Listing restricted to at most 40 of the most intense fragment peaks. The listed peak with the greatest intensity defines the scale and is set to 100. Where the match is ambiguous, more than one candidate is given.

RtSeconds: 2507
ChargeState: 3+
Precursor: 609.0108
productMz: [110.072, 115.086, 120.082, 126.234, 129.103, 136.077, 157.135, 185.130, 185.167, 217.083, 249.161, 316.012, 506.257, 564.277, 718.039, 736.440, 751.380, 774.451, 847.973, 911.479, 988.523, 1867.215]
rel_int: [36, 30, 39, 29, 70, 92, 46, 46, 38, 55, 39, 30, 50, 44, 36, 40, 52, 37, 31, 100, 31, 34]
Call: LAVEFGLALPLHPEYR
How sure: 60%
Neutral mass: 1824.011 Da
Ion assignments:
564.277: y(4)
911.479: y(7)
185.130: b(2)
157.135: a(2)
110.072: imm(H)
120.082: imm(F)
136.077: imm(Y)

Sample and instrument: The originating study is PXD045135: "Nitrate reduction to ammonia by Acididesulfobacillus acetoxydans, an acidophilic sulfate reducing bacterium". Species sampled: Acididesulfobacillus acetoxydans. Proteolysis was carried out with trypsin. Fragmentation: HCD; instrument: Orbitrap Exploris 480.